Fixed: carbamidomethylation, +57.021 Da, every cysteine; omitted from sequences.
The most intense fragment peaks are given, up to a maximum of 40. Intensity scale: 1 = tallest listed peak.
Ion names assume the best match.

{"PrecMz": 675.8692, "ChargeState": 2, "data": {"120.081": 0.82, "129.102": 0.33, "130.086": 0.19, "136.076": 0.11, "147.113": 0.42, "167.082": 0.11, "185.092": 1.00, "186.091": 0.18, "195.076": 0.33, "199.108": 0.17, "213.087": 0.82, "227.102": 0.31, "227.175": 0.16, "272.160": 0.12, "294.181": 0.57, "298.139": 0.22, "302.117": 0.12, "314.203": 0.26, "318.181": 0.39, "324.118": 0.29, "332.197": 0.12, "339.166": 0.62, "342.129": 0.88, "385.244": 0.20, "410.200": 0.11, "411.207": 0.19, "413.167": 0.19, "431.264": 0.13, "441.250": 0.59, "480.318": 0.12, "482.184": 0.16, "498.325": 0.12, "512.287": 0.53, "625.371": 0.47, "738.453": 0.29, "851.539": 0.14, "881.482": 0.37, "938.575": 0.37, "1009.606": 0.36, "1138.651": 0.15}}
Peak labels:
immonium F: 120.081
y1-H2O: 129.102
y1-NH3: 130.086
y1: 147.113
a2: 185.092
b2-H2O: 195.076
int PE-CO: 199.108
b2: 213.087
int PE: 227.102
int LI: 227.175
int ASL: 272.160
y2: 294.181
int PEA: 298.139
b3-H2O: 324.118
int LAF: 332.197
b3: 342.129
int ASLI: 385.244
b4: 413.167
y3: 441.250
b5-H2O: 482.184
y4: 512.287
y5: 625.371
y6: 738.453
y7: 851.539
y8: 938.575
y9: 1009.606
y10: 1138.651
Candidate: DPEASLILAFFK
Probability: 99%
Modifications: none
Precursor mass error: +0.6 ppm
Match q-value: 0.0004
Measured neutral mass: 1349.724 Da
Residues the ladder does not order: D1-P2

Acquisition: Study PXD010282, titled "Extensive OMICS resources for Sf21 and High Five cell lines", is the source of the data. Organisms in this study: Spodoptera frugiperda and Trichoplusia ni. Recorded for this sample: strain: Sf21; material: cells; extract: tryptic peptides, high pH reversed-phase prefractionated; method: MaxQuant Andromeda peak list, HCD FTMS. Enzyme: trypsin. Processing: isotope clusters collapsed and converted to charge 1; other peaks left as measured.